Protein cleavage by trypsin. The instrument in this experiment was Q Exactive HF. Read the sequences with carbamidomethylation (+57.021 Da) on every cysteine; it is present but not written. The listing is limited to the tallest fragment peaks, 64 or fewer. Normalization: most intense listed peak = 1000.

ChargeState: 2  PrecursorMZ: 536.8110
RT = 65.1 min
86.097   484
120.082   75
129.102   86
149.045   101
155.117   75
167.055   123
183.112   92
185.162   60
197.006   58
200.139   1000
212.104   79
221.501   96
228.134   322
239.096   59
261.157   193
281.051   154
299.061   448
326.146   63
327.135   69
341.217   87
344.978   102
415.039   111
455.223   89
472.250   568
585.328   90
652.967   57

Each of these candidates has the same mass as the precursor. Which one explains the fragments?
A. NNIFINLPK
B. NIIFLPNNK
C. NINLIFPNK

B. Matches (b and y ions) = 0 for A, 5 for B and 2 for C.

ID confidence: very strong, 99%
Explained peaks: a2+ (200.139) | y4+ (472.250) | imm(L/I) (86.097) | b2+ (228.134) | y2+ (261.157) | y5+ (585.328) | y4-NH3+ (455.223) | b3+ (341.217) | y1-H2O+ (129.102) | int(PN) (212.104) | imm(F) (120.082) | int(PNN) (326.146)